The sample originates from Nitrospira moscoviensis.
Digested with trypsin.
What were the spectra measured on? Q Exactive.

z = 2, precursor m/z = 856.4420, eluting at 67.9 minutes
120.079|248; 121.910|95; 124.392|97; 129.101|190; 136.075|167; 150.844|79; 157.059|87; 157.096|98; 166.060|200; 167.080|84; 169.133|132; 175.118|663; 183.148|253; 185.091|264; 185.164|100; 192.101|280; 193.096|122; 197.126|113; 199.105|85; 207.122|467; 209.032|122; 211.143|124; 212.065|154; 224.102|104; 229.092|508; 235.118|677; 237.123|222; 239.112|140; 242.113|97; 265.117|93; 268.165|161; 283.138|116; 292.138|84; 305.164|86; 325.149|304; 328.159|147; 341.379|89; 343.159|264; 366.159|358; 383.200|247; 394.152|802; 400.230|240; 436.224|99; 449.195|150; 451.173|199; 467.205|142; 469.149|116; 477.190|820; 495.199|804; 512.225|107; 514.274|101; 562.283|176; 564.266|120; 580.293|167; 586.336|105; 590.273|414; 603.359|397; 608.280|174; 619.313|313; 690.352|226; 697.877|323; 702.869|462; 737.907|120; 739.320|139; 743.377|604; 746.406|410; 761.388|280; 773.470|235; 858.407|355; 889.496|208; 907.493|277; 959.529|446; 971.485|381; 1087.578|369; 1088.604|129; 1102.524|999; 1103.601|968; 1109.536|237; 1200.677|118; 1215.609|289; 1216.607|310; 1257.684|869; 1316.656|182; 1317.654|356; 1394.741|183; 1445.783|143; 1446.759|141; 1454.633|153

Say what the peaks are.
175.118 -> y1, 603.359 -> y5, 773.470 -> y7, 959.529 -> y9, 1087.578 -> y10, 1200.677 -> y11, 1257.684 -> y12, 1394.741 -> y13, 697.877 -> y13++, 746.406 -> y14++, 512.225 -> b5, 1109.536 -> b11, 586.336 -> y5-NH3, 193.096 -> a2, 268.165 -> int(GIP), 292.138 -> int(PHG), 120.079 -> imm F, 136.075 -> imm Y

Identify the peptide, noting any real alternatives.
  GYPHGLQGEGIPFLAR 0.99

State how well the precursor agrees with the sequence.
The theoretical m/z is 856.4494, which gives an error of -8.6 ppm.

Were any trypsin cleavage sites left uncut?
Zero missed sites.